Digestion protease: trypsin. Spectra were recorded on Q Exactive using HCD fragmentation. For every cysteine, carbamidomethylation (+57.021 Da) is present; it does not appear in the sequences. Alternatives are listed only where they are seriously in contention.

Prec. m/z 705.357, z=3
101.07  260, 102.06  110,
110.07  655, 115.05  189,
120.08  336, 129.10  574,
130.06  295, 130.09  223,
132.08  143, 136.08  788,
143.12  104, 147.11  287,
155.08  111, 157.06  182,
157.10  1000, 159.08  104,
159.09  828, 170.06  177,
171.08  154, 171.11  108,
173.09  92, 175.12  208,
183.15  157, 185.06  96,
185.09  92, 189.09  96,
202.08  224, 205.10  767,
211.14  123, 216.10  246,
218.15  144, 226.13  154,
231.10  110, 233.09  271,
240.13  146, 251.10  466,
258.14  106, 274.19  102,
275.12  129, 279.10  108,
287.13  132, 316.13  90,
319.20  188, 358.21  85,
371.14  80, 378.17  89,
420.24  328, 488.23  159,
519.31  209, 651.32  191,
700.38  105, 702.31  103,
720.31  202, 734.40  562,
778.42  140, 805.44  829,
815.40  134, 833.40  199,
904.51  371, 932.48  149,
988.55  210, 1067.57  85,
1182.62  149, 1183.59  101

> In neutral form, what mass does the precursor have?
It is 2113.049 Da, since (m/z − 1.00728) × 3 gives that value.

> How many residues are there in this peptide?
It has 19 residues.

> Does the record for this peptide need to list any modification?
No, nothing to report.

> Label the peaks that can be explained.
147.11 y1
218.15 y2
319.20 y3
420.24 y4
519.31 y5
734.40 y7
805.44 y8
904.51 y9
1067.57 y10
233.09 b2
720.31 b6
833.40 b7
932.48 b8
129.10 y1-H2O
130.09 y1-NH3
316.13 b3-H2O
287.13 b5-H2O++
702.31 b6-H2O
815.40 b7-H2O
205.10 a2
143.12 VA-CO internal
155.08 TA-H2O internal
159.08 AS internal
171.11 VA internal
173.09 TA internal
216.10 SQ internal
231.10 TE internal
240.13 EK-H2O internal
251.10 DY-CO internal
258.14 EK internal
279.10 DY internal
378.17 VDY internal
488.23 TEKE internal
101.07 Q immonium
102.06 E immonium
136.08 Y immonium

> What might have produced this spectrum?
TMTEKEIVDYVASQVTTAK
Estimated confidence: 99%

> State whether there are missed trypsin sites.
1 left uncut: after K5.